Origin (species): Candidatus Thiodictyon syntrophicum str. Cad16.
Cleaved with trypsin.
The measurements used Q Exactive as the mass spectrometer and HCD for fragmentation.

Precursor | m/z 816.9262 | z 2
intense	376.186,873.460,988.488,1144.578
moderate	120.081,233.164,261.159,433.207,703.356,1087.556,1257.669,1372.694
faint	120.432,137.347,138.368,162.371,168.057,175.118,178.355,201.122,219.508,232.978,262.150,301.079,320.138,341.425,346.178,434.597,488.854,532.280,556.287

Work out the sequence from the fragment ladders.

With m/z 816.9262 and charge 2+, the precursor has a neutral mass of 1631.838 Da.

In the y series, reading runs from the C-terminus and begins at water plus a proton (19.018):
y1 175.118: +156.100 = R
y2 262.150: +87.032 = S
y4 556.287: +294.137 = a mass that would fit F + F
y5 703.356: +147.069 = F
y7 873.460: +170.104 = a gap consistent with A + V, or G + L/I
y8 988.488: +115.028 = D
y9 1087.556: +99.068 = V
y10 1144.578: +57.022 = G
y11 1257.669: +113.091 = L/I
y12 1372.694: +115.025 = D
Interval from the last y ion to the full peptide (MH+): 260.15 = a gap consistent with F + L/I

Stepping through the b ions from the N-terminus, beginning from a proton (1.007):
b2 261.159: +260.152 = a gap consistent with F + L/I
b3 376.186: +115.027 = D

That gives (260.152 Da)DLGVD(170.104 Da)F(294.137 Da)SR; these steps do not settle the rest. L = Leu or Ile.

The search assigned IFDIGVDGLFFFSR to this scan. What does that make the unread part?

IF accounts for the 260.152 gap (calc. 260.152).
GL accounts for the 170.104 gap (calc. 170.106).
FF accounts for the 294.137 gap (calc. 294.137).
Whole peptide: calculated 1631.835 Da, measured 1631.838.

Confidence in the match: very high
Peak identities: y10+ at 1144.578 | b3+ at 376.186 | y8+ at 988.488 | y7+ at 873.460 | a2+ at 233.164 | y5+ at 703.356 | immonium F at 120.081 | y12+ at 1372.694 | y9+ at 1087.556 | b2+ at 261.159 | y11+ at 1257.669 | int FDIG at 433.207 | y4+ at 556.287 | y2+ at 262.150 | y1+ at 175.118